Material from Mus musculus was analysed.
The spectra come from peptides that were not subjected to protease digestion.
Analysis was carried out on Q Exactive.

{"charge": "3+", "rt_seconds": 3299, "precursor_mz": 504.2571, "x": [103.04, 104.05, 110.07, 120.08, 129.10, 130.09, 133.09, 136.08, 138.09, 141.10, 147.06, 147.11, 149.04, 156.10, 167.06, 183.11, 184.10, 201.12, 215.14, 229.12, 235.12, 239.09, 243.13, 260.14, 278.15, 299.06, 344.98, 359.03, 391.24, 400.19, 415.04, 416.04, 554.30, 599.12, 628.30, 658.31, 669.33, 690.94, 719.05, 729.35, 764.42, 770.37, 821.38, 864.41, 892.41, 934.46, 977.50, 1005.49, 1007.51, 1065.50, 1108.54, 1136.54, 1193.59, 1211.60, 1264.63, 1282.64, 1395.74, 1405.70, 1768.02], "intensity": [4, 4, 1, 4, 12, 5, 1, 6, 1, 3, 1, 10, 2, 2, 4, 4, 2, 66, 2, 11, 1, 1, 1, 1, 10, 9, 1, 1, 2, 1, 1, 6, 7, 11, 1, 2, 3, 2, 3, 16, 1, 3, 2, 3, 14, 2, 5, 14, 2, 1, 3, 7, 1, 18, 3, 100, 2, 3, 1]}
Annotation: 104.05 [Imm-M]; 129.10 [y1-18]; 130.09 [y1-17]; 136.08 [Imm-Y]; 147.11 [y1]; 201.12 [a2]; 215.14 [int. LT]; 229.12 [b2]; 260.14 [y2-18]; 278.15 [y2]; 391.24 [y3]; 400.19 [int. AGRD]; 554.30 [y4]; 628.30 [b6]; 669.33 [y5]; 770.37 [y6]; 1193.59 [y10-18]; 1211.60 [y10]; 1264.63 [y11-18]; 1282.64 [y11]; 1395.74 [y12]
Peptide: DLAGRDLTDYLMK
ID confidence: 0.99
Explained intensity: 65%
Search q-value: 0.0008
Order not shown by the fragments: G4-D6